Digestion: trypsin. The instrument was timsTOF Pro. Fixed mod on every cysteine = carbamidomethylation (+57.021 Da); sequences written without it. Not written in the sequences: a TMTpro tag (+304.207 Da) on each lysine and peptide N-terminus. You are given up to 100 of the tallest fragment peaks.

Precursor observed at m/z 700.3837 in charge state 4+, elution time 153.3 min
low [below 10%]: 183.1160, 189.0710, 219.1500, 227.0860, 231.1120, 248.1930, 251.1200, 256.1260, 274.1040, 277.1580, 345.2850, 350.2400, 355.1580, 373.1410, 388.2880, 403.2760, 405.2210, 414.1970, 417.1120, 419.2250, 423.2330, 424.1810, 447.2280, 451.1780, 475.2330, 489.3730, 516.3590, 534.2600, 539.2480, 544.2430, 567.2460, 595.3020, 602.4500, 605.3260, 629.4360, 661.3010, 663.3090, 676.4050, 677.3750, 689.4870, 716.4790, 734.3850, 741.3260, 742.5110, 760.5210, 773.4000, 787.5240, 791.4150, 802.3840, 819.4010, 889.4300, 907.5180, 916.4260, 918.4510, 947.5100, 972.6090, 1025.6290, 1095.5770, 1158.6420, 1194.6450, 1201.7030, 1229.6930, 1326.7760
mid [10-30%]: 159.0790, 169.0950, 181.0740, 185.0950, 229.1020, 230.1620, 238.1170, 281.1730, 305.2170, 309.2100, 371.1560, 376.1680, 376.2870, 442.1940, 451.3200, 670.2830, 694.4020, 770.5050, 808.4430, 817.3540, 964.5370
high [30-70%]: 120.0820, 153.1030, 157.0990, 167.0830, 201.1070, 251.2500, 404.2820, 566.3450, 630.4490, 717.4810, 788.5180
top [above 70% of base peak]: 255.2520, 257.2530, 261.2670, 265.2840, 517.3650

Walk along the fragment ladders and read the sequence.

Since the precursor at m/z 700.3837 has charge 4+, its neutral mass is 2797.506 Da.

Starting from water plus a proton (19.018), the y series reads from the C-terminus:
y1 451.3200: +432.3022 = K(+304.21)
y2 566.3450: +115.0250 = D
y3 694.4020: +128.0570 = Q
y4 808.4430: +114.0410 = N
y5 907.5180: +99.0750 = V
y6 964.5370: +57.0190 = G
y7 1095.5770: +131.0400 = M
y8 1194.6450: +99.0680 = V
Subtracting the last y ion from MH+: 1603.87 = unidentified residues

b ladder (N-terminus first), start = proton (1.007):
b1 404.2820: +403.2747 = V with the terminal +304.21
b2 517.3650: +113.0830 = L/I
b3 630.4490: +113.0840 = L/I
b4 717.4810: +87.0320 = S
b5 788.5180: +71.0370 = A
b7 972.6090: +184.0910 = a mass that would fit P + S
b(n) 1229.6930: +257.0840 = a mass that would fit C(+57.02) + P, or E + Q

Across the two ladders, b 1229.6930 to the complement of y 1194.6450: 375.18 = unidentified residues

Together the steps give VLLSA[gap 184.0910][gap 257.0840][gap 375.18]VMGVNQDK, with each open stretch written as its mass. Read L as L or I.

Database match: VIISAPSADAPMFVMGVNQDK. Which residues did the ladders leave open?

- PS: calculated 184.085, observed 184.0910
- ADA: calculated 257.101, observed 257.0840
- PMF: calculated 375.162, observed 375.18
Whole peptide: calculated 2797.500 Da, measured 2797.506.

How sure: near certain
Peak assignments: 120.0820 [immonium F] | 274.1040 [internal-SAD] | 355.1580 [internal-ADAP] | 371.1560 [internal-PSAD] | 376.1680 [internal-PMF] | 376.2870 [a1] | 404.2820 [b1] | 442.1940 [internal-PSADA] | 451.3200 [y1] | 475.2330 [internal-PMFV] | 489.3730 [a2] | 517.3650 [b2] | 539.2480 [internal-PSADAP] | 566.3450 [y2] | 602.4500 [a3] | 630.4490 [b3] | 677.3750 [y3-NH3] | 689.4870 [a4] | 694.4020 [y3] | 717.4810 [b4] | 760.5210 [a5] | 770.5050 [b5-H2O] | 788.5180 [b5] | 791.4150 [y4-NH3] | 808.4430 [y4] | 907.5180 [y5] | 947.5100 [y6-NH3] | 964.5370 [y6] | 972.6090 [b7] | 1025.6290 [b8-H2O] | 1095.5770 [y7] | 1194.6450 [y8] | 1201.7030 [a10] | 1229.6930 [b10]